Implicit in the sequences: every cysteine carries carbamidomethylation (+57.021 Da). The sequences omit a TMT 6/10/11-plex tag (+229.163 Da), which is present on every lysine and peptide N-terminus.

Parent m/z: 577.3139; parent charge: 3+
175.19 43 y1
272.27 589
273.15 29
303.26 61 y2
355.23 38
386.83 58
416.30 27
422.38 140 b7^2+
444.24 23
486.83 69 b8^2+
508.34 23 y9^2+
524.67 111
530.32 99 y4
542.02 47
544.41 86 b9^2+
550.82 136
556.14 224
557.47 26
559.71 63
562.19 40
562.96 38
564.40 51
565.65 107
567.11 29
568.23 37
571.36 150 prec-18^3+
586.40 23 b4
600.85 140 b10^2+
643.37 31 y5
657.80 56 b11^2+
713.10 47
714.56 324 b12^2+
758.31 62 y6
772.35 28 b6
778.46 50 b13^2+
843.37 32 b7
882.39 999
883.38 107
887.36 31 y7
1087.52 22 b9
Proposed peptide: LTAAEGAEDLNIQR
Reliability: 0.90
Lower-ranked matches: -
Mods: only the fixed ones
Theoretical neutral mass: 1728.9209 Da
Share of listed intensity explained: 34%
Backbone bonds with an ion: 10 of 13
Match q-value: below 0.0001
Protein match: Semaphorin-6B (Sema6b, O54951)
Residues: 57-70
Precursor neutral mass: 1728.920 Da

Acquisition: The sample is from Mus musculus. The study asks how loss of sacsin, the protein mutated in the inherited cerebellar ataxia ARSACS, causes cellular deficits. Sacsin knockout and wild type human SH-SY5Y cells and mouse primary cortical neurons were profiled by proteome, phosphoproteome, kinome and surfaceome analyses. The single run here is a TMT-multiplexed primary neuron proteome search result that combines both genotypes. Cleaved with trypsin. The data were collected using CID fragmentation. The fragment scans are low resolution (about ±0.5 m/z).